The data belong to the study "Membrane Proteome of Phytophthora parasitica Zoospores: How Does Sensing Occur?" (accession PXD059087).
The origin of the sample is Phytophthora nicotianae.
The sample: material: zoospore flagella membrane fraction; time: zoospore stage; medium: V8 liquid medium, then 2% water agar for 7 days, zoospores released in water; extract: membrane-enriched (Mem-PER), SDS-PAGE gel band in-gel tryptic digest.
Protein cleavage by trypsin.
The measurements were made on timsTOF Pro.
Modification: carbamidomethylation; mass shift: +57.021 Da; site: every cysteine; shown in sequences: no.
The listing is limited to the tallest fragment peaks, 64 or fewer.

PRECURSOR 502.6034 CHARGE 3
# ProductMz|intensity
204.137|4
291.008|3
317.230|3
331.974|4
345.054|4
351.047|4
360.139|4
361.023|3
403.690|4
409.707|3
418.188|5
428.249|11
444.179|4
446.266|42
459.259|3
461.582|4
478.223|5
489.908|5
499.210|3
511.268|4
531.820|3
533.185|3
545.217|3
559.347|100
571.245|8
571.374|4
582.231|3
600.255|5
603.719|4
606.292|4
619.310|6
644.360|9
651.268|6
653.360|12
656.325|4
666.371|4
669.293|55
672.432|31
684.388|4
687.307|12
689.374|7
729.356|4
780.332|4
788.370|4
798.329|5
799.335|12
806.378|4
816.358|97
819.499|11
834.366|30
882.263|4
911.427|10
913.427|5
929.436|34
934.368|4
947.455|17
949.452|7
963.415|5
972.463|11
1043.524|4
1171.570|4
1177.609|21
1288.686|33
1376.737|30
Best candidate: EAQDKDFLIEIGK
How sure: 99%
Next best: none found
Mods: none | Monoisotopic mass: 1504.7773 Da | Error: +7.3 ppm | Intensity explained: 72% | Bond coverage: 8 of 12 | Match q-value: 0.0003 | Protein: Pyruvate dehydrogenase E1 component subunit beta (AM587_10011938, W2HYE5) | Protein positions: 213-225 | Protein's organism: Phytophthora nicotianae
Interpreted peaks: y5 at 559.347 | b7-H2O at 816.358 | b6-H2O at 669.293 | y4 at 446.266 | b8-H2O at 929.436 | y11-NH3 at 1288.686 | y6 at 672.432 | y12 at 1376.737 | b7 at 834.366 | b8 at 947.455 | b6 at 687.307 | y11++ at 653.360 | y4-H2O at 428.249 | y7 at 819.499 | y11-H2O++ at 644.360 | a7 at 806.378 | b9-NH3 at 1043.524 | b10-H2O at 1171.570 | y2 at 204.137 | b4 at 444.179 | y9++ at 531.820 | y8-NH3++ at 459.259